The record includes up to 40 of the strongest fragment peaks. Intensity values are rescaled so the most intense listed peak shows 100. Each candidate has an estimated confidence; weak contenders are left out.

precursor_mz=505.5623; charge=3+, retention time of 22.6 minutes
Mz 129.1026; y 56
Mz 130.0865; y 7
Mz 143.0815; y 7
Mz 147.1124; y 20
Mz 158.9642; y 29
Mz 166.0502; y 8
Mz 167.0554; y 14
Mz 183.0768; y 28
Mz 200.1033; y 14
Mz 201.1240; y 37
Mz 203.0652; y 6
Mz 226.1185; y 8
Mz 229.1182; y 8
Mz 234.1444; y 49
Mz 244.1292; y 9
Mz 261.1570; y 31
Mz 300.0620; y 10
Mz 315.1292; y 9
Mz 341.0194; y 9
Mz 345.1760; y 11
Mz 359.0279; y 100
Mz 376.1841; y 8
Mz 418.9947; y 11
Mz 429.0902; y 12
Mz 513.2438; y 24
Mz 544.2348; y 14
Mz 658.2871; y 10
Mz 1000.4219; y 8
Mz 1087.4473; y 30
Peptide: AQDLSDDEKHDNK
Posterior probability: 99%
Modified residues: none
Formula: C60H95N19O27
Monoisotopic mass: 1513.6645 Da
Error: +0.4 ppm
Matched intensity: 46%
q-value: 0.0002
Protein match: RNA cytidine acetyltransferase (KRE33, P53914)
Neutral mass: 1513.665 Da
Peak identities: 129.1026 -> y1-H2O | 130.0865 -> y1-NH3 | 147.1124 -> y1 | 183.0768 -> b2-NH3 | 200.1033 -> b2 | 244.1292 -> y2-NH3 | 261.1570 -> y2 | 315.1292 -> b3 | 376.1841 -> y3 | 513.2438 -> y4 | 544.2348 -> y9^2 | 658.2871 -> y11^2 | 1000.4219 -> y8 | 1087.4473 -> y9

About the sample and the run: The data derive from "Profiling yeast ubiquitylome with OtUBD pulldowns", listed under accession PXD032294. The sample derives from Saccharomyces cerevisiae. Protease used: trypsin. What were the spectra measured on? Q Exactive.